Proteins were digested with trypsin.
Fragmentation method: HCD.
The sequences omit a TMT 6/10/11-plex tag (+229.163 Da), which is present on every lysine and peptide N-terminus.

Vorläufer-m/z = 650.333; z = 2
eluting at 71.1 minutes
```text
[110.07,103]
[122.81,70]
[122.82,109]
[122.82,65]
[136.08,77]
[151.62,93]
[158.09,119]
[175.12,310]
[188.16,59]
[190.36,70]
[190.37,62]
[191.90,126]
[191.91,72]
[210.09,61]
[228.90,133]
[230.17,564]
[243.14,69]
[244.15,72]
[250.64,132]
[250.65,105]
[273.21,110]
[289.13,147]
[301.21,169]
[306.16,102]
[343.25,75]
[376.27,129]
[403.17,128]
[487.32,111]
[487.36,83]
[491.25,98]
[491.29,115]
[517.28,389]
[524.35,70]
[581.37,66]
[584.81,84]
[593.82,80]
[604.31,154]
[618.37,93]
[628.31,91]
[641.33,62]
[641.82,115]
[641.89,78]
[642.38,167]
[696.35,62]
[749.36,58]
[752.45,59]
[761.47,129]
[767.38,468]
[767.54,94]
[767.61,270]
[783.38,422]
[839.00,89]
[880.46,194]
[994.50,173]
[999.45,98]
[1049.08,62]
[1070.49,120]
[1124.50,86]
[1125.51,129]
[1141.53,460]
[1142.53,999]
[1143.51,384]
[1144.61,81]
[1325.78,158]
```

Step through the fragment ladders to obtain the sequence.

For the precursor at m/z 650.333 in charge state 2+, the neutral mass is 1298.651 Da.

Beginning at water plus a proton (19.018), read the y ions from the C-terminus:
y1 175.12: +156.10 = R
y2 306.16: +131.04 = M
y ion 696.35: +390.19 = a stretch of undetermined residues
y ion 783.38: +87.03 = S
y ion 999.45: +216.07 = a gap that could be D + T, or E + S
Delta mass, final y ion to intact peptide (MH+): 300.21 = A with the terminal +229.16

From a start of one proton (1.007), the b ions read from the N-terminal end:
b1 301.21: +300.20 = A with the terminal +229.16
b3 517.28: +216.07 = a gap that could be D + T, or E + S
b4 604.31: +87.03 = S
b5 767.38: +163.07 = Y
b6 880.46: +113.08 = L/I
b7 994.50: +114.04 = N
Step from the final b ion to the whole peptide (MH+ - H2O): 287.15 = a gap that could be M + R

Together the steps give A(216.07 Da)SYLNMR, with each open stretch written as its mass. Each L may be isoleucine.

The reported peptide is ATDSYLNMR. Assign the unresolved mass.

TD accounts for the 216.07 gap (calc. 216.075).
Whole peptide: calculated 1298.649 Da, measured 1298.651.

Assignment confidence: 99%
Ions assigned: [(136.08, "imm(Y)"), (158.09, "y1-NH3+"), (175.12, "y1+"), (230.17, "tag ion"), (273.21, "a1+"), (289.13, "y2-NH3+"), (301.21, "b1+"), (306.16, "y2+"), (403.17, "y3-NH3+"), (517.28, "b3+"), (604.31, "b4+"), (641.33, "parent-H2O++"), (641.82, "parent-NH3++"), (696.35, "y5+"), (749.36, "b5-H2O+"), (767.38, "b5+"), (783.38, "y6+"), (880.46, "b6+"), (994.50, "b7+"), (999.45, "y8+")]